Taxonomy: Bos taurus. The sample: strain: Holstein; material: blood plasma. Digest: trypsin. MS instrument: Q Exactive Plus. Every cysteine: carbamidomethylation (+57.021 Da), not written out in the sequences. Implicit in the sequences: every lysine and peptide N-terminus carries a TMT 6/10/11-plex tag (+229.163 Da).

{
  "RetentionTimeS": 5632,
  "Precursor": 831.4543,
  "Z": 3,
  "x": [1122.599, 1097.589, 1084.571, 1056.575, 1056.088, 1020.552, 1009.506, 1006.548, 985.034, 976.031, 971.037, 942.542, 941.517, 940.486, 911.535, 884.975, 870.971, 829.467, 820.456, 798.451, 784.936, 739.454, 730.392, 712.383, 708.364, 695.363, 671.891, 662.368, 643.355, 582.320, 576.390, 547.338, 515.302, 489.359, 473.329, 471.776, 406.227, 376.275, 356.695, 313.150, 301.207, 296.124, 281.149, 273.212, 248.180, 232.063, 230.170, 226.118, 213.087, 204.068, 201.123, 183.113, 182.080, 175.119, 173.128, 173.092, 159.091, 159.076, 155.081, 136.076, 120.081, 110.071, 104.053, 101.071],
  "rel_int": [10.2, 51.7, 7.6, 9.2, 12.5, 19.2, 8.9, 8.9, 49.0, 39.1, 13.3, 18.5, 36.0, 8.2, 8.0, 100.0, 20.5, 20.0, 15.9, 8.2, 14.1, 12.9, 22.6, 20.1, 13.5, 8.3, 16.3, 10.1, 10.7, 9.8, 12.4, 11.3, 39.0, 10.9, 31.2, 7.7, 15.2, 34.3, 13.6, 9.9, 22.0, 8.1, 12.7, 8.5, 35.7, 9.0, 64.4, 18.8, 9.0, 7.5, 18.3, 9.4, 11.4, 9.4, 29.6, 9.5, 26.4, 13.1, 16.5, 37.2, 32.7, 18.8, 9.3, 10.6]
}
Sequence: AVDQSVLLMRPEAELSAATVY
Probability: 0.90
Monoisotopic mass: 2491.3195 Da
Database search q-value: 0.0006
Measured neutral mass: 2491.341 Da
Residues the ladder does not order: V2-D3, L8-R10, P11-E12, A18-T19
Fragment matches:
884.975  b14 2+
230.170  intact tag
1097.589  b19-H2O 2+
985.034  b16 2+
976.031  b16-H2O 2+
515.302  b3
136.076  immonium Y
941.517  b15 2+
173.128  int. LS-CO
730.392  b5
301.207  b1
712.383  b5-H2O
829.467  b6
1020.552  b17 2+
942.542  b7
201.123  int. LS
155.081  int. AT-H2O
671.891  b10 2+
820.456  b13 2+
784.936  b12 2+
159.076  int. SA
281.149  y2
182.080  y1
643.355  b4
101.071  immonium Q
173.092  int. AT
183.113  int. LS-H2O
104.053  immonium M
273.212  a1